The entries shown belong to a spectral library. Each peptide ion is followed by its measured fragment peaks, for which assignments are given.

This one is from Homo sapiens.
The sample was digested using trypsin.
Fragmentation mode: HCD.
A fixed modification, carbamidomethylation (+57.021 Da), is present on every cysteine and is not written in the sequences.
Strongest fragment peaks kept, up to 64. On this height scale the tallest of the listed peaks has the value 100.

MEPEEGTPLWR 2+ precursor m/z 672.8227
120.082	2	?
129.103	5	?
132.979	2	?
136.076	1	?
147.114	1	?
150.989	2	?
170.065	2	?
173.130	2	?
175.120	9	y1
182.961	3	?
184.977	3	?
188.075	7	?
199.109	16	int TP
199.182	18	?
201.125	2	?
227.104	28	int EP
227.177	5	?
233.097	17	a2
233.166	1	?
235.121	4	?
261.092	12	b2
268.982	5	?
286.992	5	?
295.014	3	?
313.027	2	?
329.003	10	?
356.148	12	int EPE
361.201	2	y2
365.736	2	?
413.171	3	int PEEG
496.209	4	?
504.252	5	?
514.216	4	int PEEGT
523.263	1	?
533.774	17	y9-H2O²⁺
542.779	100	y9²⁺
561.764	11	?
571.340	30	y4
571.789	5	?
572.276	2	?
589.797	4	?
618.308	4	?
642.895	11	?
654.812	2	?
674.850	45	?
675.837	3	?
723.362	2	?
723.851	3	?
729.410	29	y6
732.364	64	?
788.908	25	?
795.367	3	?
812.465	3	?
840.444	5	y7-H2O
845.449	52	?
858.453	47	y7
878.424	2	?
903.443	2	?
908.451	4	?
969.489	2	y8-H2O
987.495	25	y8
1002.561	3	?
1084.549	42	y9
1101.625	3	?
Assignment confidence: very strong, 99%

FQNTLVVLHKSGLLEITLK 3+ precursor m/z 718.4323
110.072	2	immonium H
120.082	100	immonium F
129.103	4	y1-H2O
130.087	3	y1-NH3
141.067	3	?
143.117	1	int GL-CO
147.113	4	y1
158.093	11	?
165.103	21	?
171.114	3	int GL
186.089	9	?
199.108	2	?
211.405	2	?
215.139	2	int TL
216.099	3	int NT
226.084	2	?
228.114	4	?
230.934	2	?
240.893	2	?
242.081	3	?
251.151	2	int LH
259.108	13	b2-NH3
266.162	4	int HK
274.120	14	?
275.566	2	?
276.136	17	b2
298.121	2	?
301.189	2	?
315.146	8	?
316.131	8	?
329.183	5	int NTL
333.157	22	?
361.245	3	y3
386.374	2	?
428.252	4	int NTLV
431.572	2	?
474.331	3	y4
488.644	2	?
619.881	3	y11²⁺
620.385	4	y11²⁺ M+1
663.736	3	?
691.358	3	?
704.391	4	?
725.960	3	y13²⁺
775.496	3	y14²⁺
791.419	4	?
939.578	9	y17²⁺
940.087	12	y17²⁺ M+1
973.592	14	y9
1101.691	9	y10
1102.603	14	?
1103.604	17	?
1238.754	8	y11
1351.828	4	y12
Assignment confidence: very strong, 99%